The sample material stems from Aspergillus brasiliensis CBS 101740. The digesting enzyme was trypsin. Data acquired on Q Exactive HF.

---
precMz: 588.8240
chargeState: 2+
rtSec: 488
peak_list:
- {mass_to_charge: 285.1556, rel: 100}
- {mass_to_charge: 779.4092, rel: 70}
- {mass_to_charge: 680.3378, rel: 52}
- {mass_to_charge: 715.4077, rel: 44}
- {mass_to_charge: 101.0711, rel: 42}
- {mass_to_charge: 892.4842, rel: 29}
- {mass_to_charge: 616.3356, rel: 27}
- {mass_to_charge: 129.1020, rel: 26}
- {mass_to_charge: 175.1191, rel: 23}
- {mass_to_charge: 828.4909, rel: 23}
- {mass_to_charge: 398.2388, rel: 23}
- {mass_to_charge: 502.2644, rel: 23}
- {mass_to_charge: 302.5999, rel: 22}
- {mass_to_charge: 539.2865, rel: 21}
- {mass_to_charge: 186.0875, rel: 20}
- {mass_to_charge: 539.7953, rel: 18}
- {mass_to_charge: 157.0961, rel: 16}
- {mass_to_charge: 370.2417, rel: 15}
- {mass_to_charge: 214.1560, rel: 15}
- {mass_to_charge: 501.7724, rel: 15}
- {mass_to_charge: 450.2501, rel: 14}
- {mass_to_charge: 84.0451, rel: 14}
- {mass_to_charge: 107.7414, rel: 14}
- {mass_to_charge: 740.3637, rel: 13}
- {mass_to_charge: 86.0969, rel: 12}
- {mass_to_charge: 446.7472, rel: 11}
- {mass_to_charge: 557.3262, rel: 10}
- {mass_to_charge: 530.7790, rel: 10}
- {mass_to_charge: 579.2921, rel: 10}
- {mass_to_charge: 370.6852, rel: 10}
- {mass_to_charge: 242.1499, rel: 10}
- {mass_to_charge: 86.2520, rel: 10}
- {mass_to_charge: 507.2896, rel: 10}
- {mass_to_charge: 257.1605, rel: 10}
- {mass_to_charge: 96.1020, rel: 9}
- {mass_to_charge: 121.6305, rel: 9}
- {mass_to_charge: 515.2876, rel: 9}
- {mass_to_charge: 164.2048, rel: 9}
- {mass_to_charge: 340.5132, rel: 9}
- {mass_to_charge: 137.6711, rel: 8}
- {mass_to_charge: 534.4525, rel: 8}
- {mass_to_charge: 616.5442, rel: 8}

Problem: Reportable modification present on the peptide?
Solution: Yes, it bears oxidation on M8.

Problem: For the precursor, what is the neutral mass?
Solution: From (m/z − 1.00728) × 2 we get 1175.633 Da.

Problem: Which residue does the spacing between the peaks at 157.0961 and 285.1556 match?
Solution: The separation is 128.0595, consistent with glutamine (Q) at residue mass 128.0586.

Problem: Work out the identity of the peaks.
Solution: [(450.2501, "y3"), (579.2921, "y4"), (680.3378, "y5"), (779.4092, "y6"), (892.4842, "y7"), (446.7472, "y7++"), (539.2865, "y9++"), (157.0961, "b2"), (285.1556, "b3"), (398.2388, "b4"), (616.3356, "y5-CH4SO"), (715.4077, "y6-CH4SO"), (828.4909, "y7-CH4SO"), (501.7724, "y8-H2O++"), (502.2644, "y8-NH3++"), (507.2896, "y9-CH4SO++"), (530.7790, "y9-NH3++"), (129.1020, "a2"), (257.1605, "a3"), (370.2417, "a4"), (186.0875, "int(GQ)"), (214.1560, "int(QI-CO)"), (242.1499, "int(QI)"), (84.0451, "Imm-E-H2O"), (86.0969, "Imm-L/I"), (101.0711, "Imm-Q")]

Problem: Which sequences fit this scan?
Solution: VGQIVTEM(ox)RK
How sure: 0.99
Lower-ranked matches: none found

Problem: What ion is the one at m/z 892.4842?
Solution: m/z 892.4842 is due to y7, that is, the last 7 residues (IVTEMRK), charge 1+.

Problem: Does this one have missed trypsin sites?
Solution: The peptide has 1, after R9.

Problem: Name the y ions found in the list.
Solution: y3, y4, y5, y6, y7 and y9.